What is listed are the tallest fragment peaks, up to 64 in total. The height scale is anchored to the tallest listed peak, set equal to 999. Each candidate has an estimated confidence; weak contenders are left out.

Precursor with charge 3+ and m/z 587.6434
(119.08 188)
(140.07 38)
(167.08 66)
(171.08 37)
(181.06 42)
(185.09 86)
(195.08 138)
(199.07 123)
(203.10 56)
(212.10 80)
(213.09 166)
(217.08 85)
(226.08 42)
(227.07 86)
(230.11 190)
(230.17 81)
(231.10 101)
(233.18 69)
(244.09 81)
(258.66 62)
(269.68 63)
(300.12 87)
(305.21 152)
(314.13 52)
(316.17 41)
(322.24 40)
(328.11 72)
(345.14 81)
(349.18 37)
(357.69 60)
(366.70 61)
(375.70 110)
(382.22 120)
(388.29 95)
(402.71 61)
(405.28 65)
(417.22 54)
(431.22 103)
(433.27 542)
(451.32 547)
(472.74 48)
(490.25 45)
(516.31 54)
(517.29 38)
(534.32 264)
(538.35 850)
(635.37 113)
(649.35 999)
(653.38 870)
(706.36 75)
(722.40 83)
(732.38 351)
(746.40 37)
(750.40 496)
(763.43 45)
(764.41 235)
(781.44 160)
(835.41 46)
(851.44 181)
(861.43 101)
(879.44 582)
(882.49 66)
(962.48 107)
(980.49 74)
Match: (tmtpro)-QTDTETQDSK(tmtpro) (0.99)
PTMs: a TMTpro tag on the N-terminus and a TMTpro tag on K10; Formula: C60[13C]14H123N15[15N]4O29; Calculated monoisotopic mass: 1759.9085 Da; Precursor mass error: -0.1 ppm; Bonds covered: 9 of 9; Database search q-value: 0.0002; Species: Homo sapiens; Neutral mass: 1759.908 Da
Labelled peaks: b3 at 649.35; y3 at 653.38; y2 at 538.35; b5 at 879.44; y1 at 451.32; b1 at 433.27; b4 at 750.40; b4-H2O at 732.38; b2 at 534.32; y4-NH3 at 764.41; int(TQ) at 230.11; a5 at 851.44; int(TE-H2O) at 213.09; y4 at 781.44; whole tag at 305.21; int(TD-H2O) at 199.07; y4-H2O(2+) at 382.22; y3-H2O at 635.37; b6-H2O at 962.48; int(TE) at 231.10; b5-H2O at 861.43; int(TD) at 217.08; a4 at 722.40; int(QD) at 244.09; int(TQD) at 345.14; int(TQ-H2O) at 212.10; b6 at 980.49; y5 at 882.49; a1 at 405.28; y2(2+) at 269.68; int(TE-CO) at 203.10; b2-H2O at 516.31; y4-H2O at 763.43; b2-NH3 at 517.29

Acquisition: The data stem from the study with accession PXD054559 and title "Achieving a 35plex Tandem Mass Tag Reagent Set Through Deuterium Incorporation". The sample was taken from Homo sapiens. The sample: material: cells. Proteolytic enzyme: trypsin. Fragmentation used: HCD.